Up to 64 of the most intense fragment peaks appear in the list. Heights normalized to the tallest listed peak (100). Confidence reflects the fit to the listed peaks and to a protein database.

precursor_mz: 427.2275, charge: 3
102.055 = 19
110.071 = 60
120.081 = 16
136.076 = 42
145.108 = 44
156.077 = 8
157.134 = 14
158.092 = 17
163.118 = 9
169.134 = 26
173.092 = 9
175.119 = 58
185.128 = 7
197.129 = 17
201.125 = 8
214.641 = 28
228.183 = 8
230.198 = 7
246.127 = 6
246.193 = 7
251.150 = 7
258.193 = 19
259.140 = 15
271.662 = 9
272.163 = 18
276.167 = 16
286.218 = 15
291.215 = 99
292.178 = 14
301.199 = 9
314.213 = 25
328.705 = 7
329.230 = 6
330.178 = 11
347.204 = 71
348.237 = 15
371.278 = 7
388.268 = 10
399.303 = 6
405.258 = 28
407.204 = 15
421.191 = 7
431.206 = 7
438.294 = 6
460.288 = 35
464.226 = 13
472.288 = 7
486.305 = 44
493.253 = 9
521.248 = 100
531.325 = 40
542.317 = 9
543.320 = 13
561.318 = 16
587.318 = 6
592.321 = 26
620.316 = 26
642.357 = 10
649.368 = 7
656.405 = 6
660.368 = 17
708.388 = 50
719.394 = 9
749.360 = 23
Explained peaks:
m/z 175.119: y1 +R
m/z 276.167: y2 +T
m/z 347.204: y3 +A
m/z 460.288: y4 +I
m/z 531.325: y5 +A
m/z 660.368: y6 +E
m/z 292.178: b1 +(+144.10)-F
m/z 407.204: b2 +D
m/z 464.226: b3 +G
m/z 521.248: b4 +G
m/z 620.316: b5 +V
m/z 749.360: b6 +E
m/z 158.092: y1-17
m/z 259.140: y2-17
m/z 330.178: y3-17
m/z 642.357: y6-18
m/z 493.253: a4
m/z 592.321: a5
m/z 102.055: imm(E)
m/z 120.081: imm(F)
m/z 145.108: cleaved tag
Top hit: (+144.10)-FDGGVEAIATR - 0.90
Precursor error: -6.5 ppm
Share of listed intensity explained: 45%
Bond coverage: 10 of 10
Precursor neutral mass: 1278.661 Da
Order not fixed by the main ion series: none

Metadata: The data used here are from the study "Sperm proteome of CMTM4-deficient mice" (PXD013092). organism=Mus musculus. The sample: material: sperm; itraq mix: Cmtm4 knockout and wild type. The peptides come from proteins digested with trypsin. The data come from Q Exactive.